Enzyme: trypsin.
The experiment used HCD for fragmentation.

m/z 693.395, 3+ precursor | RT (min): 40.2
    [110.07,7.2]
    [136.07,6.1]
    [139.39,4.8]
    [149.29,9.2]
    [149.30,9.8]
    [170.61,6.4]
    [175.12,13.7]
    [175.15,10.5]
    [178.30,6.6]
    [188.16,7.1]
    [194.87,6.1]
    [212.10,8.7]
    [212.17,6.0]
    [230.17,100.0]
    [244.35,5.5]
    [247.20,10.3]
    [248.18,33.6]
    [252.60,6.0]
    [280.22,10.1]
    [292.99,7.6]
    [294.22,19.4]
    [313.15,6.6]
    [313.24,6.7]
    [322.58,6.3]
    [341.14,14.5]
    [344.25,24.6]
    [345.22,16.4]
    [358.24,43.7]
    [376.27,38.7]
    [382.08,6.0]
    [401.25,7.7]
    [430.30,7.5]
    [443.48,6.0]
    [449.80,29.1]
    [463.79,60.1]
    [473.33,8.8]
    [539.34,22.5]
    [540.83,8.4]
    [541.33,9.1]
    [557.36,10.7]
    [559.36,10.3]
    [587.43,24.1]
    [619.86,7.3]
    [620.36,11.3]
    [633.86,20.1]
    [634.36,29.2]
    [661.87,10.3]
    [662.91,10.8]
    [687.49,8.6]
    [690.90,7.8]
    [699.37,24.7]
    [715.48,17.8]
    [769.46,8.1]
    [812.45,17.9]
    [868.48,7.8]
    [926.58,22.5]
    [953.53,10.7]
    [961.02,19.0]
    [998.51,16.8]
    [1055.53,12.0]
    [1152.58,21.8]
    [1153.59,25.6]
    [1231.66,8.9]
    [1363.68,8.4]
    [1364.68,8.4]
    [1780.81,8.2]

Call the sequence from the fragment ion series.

The precursor ion at m/z 693.395 carries charge 3+, so its neutral mass is 2077.163 Da.

Stepping through the y ions from the C-terminus, beginning from water plus a proton (19.018):
y1 376.27: +357.25 = K(+229.16)
y2 539.34: +163.07 = Y
y3 699.37: +160.03 = C(+57.02)
y4 812.45: +113.08 = L/I
y 998.51: +186.06 = a mass that would fit W, or A + D, or E + G
y 1055.53: +57.02 = G
y 1152.58: +97.05 = P
y 1363.68: +211.10 = a mass that would fit N + P
Taking the last y ion from MH+ leaves 714.49 = a mass that would fit K(+229.16) + Q, after taking off the terminal +229.16

The b ions, taken from the N-terminus, build up from a proton (1.007):
b1 587.43: +586.42 = K(+229.16) with the terminal +229.16
b2 715.48: +128.05 = Q
b4 926.58: +211.10 = a mass that would fit N + P

Result: [TMT6plex]-K[TMT6plex]Q<211.10>PG<186.06>LC[Carbamidomethyl]YK[TMT6plex], incomplete where a mass is shown. I and L are not distinguished.

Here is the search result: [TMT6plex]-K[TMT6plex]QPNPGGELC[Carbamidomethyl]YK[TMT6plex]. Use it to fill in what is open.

- PN: calculated 211.096, observed 211.10
- GE: calculated 186.064, observed 186.06
The whole peptide comes to 2077.160 Da, against 2077.163 measured.

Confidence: almost certain
Explained peaks: y1 +K[TMT6plex] 376.27, y2 +Y 539.34, y3 +C[Carbamidomethyl] 699.37, y4 +L 812.45, y6 +GE 998.51, y7 +G 1055.53, y8 +P 1152.58, y10 +PN 1363.68, b1 +[TMT6plex]-K[TMT6plex] 587.43, b1²⁺ 294.22, b2 +Q 715.48, b2²⁺ 358.24, b4 +PN 926.58, b4²⁺ 463.79, b6²⁺ +PG 540.83, b8²⁺ +GE 633.86, a2 687.49, PGG internal 212.10, PGGE internal 341.14, immonium Y 136.07, tag ion 230.17, b6²⁺ iso1 541.33, b8²⁺ iso1 634.36, y8 iso1 1153.59, y10 iso1 1364.68